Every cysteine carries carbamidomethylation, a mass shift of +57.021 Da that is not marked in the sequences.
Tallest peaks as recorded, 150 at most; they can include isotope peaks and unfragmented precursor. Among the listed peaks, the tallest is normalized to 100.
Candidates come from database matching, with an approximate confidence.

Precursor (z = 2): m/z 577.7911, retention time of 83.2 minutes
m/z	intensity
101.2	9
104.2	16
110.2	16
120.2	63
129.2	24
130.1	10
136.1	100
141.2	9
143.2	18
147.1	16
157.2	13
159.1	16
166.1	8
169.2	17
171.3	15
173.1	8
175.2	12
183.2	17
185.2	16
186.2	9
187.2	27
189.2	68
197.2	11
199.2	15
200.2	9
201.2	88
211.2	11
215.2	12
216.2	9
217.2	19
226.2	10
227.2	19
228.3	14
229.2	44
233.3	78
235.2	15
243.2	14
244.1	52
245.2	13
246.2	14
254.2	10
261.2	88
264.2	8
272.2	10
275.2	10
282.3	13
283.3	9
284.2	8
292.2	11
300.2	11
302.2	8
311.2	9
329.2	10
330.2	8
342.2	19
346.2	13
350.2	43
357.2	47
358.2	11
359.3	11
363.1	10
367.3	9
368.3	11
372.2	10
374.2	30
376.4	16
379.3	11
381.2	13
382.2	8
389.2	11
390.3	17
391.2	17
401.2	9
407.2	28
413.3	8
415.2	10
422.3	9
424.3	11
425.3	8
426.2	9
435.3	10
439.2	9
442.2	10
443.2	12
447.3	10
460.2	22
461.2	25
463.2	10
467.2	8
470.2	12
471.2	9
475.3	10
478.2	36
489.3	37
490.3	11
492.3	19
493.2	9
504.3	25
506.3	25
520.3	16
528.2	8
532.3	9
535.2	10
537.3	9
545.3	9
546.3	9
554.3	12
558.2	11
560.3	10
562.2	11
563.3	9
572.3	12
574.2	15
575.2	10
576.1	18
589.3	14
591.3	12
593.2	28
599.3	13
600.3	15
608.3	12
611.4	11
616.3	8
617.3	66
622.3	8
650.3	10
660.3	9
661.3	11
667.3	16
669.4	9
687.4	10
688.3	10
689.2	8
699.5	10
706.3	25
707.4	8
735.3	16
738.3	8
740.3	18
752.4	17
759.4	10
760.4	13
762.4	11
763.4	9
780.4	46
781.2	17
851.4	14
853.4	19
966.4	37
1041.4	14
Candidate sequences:
1. FLLDQYADIG [99%]
Theoretical neutral mass: 1153.5655 Da | Precursor error: +1.8 ppm | Explained intensity: 24% | Bond coverage: 7 of 9 | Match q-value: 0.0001 | Taxon: Salmonella phage | Measured neutral mass: 1153.568 Da | Stretches of unproven order: F1-L2, I9-G10
Annotation:
* 189.2 = y2
* 261.2 = b2
* 374.2 = b3
* 489.3 = b4
* 617.3 = b5
* 780.4 = b6
* 851.4 = b7
* 966.4 = b8
* 599.3 = b5-18
* 600.3 = b5-17
* 762.4 = b6-18
* 233.3 = a2
* 346.2 = a3
* 136.1 = imm Y
* 490.3 = b4+i

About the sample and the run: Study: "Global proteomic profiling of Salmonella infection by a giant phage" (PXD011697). The sample comes from Salmonella phage SPN3US. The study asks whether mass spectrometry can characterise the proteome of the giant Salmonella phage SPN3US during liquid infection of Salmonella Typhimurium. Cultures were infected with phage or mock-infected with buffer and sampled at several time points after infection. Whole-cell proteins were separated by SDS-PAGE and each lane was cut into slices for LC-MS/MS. Sample conditions: material: cells; medium: M9CA medium with glucose. The digesting enzyme was trypsin. Acquisition instrument: Orbitrap Fusion Lumos. Fragment m/z values are accurate only to about 0.5.